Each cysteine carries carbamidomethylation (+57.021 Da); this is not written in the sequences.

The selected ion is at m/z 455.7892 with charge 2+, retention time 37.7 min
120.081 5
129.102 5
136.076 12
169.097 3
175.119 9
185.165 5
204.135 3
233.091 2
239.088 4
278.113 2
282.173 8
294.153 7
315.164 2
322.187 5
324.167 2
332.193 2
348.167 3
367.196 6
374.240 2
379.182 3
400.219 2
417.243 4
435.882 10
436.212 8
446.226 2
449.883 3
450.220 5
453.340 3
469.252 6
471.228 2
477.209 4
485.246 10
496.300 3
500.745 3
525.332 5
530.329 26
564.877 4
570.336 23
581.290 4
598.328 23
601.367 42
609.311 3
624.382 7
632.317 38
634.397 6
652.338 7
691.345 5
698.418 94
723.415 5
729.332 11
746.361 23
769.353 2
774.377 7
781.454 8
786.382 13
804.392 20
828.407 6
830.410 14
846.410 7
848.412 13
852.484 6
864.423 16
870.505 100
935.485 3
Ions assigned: 175.119 = y1; 185.165 = a2; 400.219 = y3-17; 417.243 = y3; 530.329 = y4; 601.367 = y5; 698.418 = y6
Best match: VLPALLER (very strong, 98%)
Molecular formula: C42H75N11O11 | Backbone bonds with an ion: 5 of 7 | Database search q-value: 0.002 | Organism: Chlamydomonas reinhardtii | Residues whose order the peaks leave open: V1-L2, L6-E7
Probably co-isolated: GRVDGLIADVYGK (3+), giving 204.135 = y2; 367.196 = y3; 485.246 = b5; 581.290 = y5; 598.328 = b6

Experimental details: The specimen is from Chlamydomonas reinhardtii. Recorded for this sample: material: cells, membrane-enriched pellet; treatment: UV-B; time: 16 h; medium: High Salt Medium. Proteins were cut into peptides with trypsin. Measurements were performed with Q Exactive HF as the instrument.